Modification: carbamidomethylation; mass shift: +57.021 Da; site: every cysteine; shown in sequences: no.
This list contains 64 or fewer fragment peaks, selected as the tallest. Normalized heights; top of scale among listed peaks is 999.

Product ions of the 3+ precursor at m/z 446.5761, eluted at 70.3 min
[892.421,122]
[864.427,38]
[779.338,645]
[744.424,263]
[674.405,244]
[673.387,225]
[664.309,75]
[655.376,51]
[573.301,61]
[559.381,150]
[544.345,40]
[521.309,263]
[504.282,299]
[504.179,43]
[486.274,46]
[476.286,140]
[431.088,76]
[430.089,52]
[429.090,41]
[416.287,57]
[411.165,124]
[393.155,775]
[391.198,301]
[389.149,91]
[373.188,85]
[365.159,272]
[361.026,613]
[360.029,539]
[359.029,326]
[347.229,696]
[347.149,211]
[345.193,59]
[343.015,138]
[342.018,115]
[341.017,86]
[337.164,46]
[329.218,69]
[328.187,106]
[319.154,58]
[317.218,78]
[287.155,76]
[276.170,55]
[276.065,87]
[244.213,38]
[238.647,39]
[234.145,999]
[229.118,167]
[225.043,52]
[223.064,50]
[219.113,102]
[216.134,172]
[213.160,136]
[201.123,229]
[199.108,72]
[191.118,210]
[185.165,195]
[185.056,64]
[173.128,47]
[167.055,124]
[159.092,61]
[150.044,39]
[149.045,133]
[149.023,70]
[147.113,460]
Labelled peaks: 147.113 (y1), 234.145 (y2), 347.229 (y3), 559.381 (y5), 674.405 (y6), 276.170 (b2), 391.198 (b3), 504.282 (b4), 664.309 (b5), 779.338 (b6), 892.421 (b7), 216.134 (y2-H2O), 329.218 (y3-H2O), 373.188 (b3-H2O), 486.274 (b4-H2O), 476.286 (a4), 864.427 (a7), 328.187 (internal DLV), 389.149 (internal DLC), 504.179 (internal DLCD)
Interpretation: KFDLCDLVLSK 99%
Mods: only the fixed ones; Formula: C60H100N14O18S; Calculated monoisotopic mass: 1336.7061 Da; Precursor mass error: +0.3 ppm; Intensity explained: 42%; Backbone bonds with an ion: 9 of 10; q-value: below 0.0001

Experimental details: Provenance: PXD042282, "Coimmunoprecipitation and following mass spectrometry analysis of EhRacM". The sample was obtained from Entamoeba histolytica HM-1:IMSS. Conditions of this sample: strain: HM-1:IMSS; material: trophozoites; genotype: empty vector (pEhEx-HA mock); treatment: DSP crosslinking; medium: BIS medium; extract: anti-HA co-immunoprecipitation eluate. Protein cleavage by trypsin. Instrument used: Orbitrap Fusion Lumos.